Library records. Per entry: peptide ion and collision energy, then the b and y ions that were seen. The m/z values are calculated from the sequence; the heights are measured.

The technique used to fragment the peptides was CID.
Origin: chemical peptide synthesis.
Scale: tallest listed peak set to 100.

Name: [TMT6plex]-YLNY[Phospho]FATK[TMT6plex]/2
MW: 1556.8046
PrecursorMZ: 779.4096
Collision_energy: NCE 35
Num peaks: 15
376.276 48 y1
393.234 84 b1
477.323 42 y2
506.318 66 b2
548.361 30 y3
583.296 3 y7++
620.361 35 b3
695.429 40 y4
863.390 33 b4
938.459 21 y5
1010.459 22 b5
1052.502 61 y6
1081.496 31 b6
1165.586 100 y7
1182.543 11 b7

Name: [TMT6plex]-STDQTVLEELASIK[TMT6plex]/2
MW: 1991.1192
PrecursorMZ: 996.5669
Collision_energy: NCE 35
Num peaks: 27
317.202 3 b1
376.276 49 y1
418.250 5 b2
489.360 21 y2
533.277 100 b3
576.392 45 y3
647.429 31 y4
661.335 16 b4
760.513 32 y5
762.383 30 b5
838.469 1 y13++
861.452 53 b6
889.556 37 y6
974.536 63 b7
1018.598 29 y7
1103.578 38 b8
1131.682 46 y8
1230.751 20 y9
1232.621 47 b9
1331.798 17 y10
1345.705 32 b10
1416.742 39 b11
1459.857 62 y11
1503.774 13 b12
1574.884 5 y12
1616.858 3 b13
1675.932 5 y13

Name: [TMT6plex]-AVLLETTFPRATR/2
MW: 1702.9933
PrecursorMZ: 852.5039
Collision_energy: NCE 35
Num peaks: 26
301.207 30 b1
347.204 9 y3
400.276 41 b2
475.264 6 y8++
503.305 2 y4
513.360 61 b3
539.786 4 y9++
600.358 17 y5
626.444 43 b4
679.406 11 b10++
702.404 9 y12++
714.924 2 b11++
747.426 26 y6
755.486 100 b5
765.448 33 b12++
856.534 11 b6
949.521 52 y8
957.582 11 b7
1078.564 17 y9
1104.650 9 b8
1191.648 15 y10
1304.732 13 y11
1357.804 13 b10
1403.801 9 y12
1428.841 6 b11
1529.889 37 b12

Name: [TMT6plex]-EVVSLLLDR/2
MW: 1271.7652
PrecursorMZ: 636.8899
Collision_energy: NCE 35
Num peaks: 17
290.146 2 y2
358.719 3 y6++
359.213 34 b1
403.230 3 y3
457.787 2 y8++
458.281 28 b2
516.314 6 y4
557.350 27 b3
629.398 3 y5
644.382 20 b4
716.430 22 y6
757.466 50 b5
815.499 35 y7
870.550 66 b6
914.567 45 y8
983.634 22 b7
1098.661 100 b8

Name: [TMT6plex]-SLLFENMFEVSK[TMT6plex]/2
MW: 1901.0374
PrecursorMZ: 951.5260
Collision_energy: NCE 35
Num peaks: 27
317.202 13 b1
376.276 19 y1
430.286 37 b2
463.308 47 y2
542.289 3 y7++
543.370 61 b3
562.376 40 y3
606.810 1 y8++
680.344 1 y9++
690.439 38 b4
691.419 36 y4
736.886 1 y10++
793.429 5 y11++
819.481 51 b5
838.487 56 y5
933.524 100 b6
969.528 26 y6
1064.565 32 b7
1083.571 54 y7
1211.633 24 b8
1212.613 58 y8
1340.676 45 b9
1359.682 73 y9
1439.744 30 b10
1472.766 26 y10
1526.776 8 b11
1585.850 14 y11

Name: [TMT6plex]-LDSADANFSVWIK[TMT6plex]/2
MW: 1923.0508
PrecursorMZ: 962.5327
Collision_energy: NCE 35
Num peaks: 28
343.254 10 b1
376.276 38 y1
458.281 47 b2
489.360 20 y2
545.313 11 b3
616.350 12 b4
654.861 1 y9++
675.439 54 y3
690.380 2 y10++
731.377 100 b5
733.896 3 y11++
774.508 17 y4
791.409 1 y12++
802.414 16 b6
861.540 28 y5
916.457 32 b7
1008.608 18 y6
1063.526 17 b8
1122.651 16 y7
1150.558 16 b9
1193.688 75 y8
1249.626 25 b10
1308.715 11 y9
1379.752 7 y10
1435.706 17 b11
1466.784 32 y11
1548.790 18 b12
1581.811 11 y12

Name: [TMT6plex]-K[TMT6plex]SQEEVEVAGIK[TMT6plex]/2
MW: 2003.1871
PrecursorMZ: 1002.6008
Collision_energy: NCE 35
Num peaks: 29
376.276 100 y1
489.360 17 y2
546.381 52 y3
587.428 31 b1
617.418 62 y4
644.861 36 b7++
665.874 2 y10++
674.460 29 b2
694.395 12 b8++
709.390 12 y11++
716.487 71 y5
729.914 19 b9++
758.425 36 b10++
802.519 21 b3
814.967 2 b11++
845.529 24 y6
931.561 48 b4
944.598 55 y7
1060.604 48 b5
1073.640 33 y8
1159.672 29 b6
1202.683 12 y9
1288.715 69 b7
1330.742 19 y10
1387.783 74 b8
1417.774 67 y11
1458.820 88 b9
1515.842 48 b10
1628.926 60 b11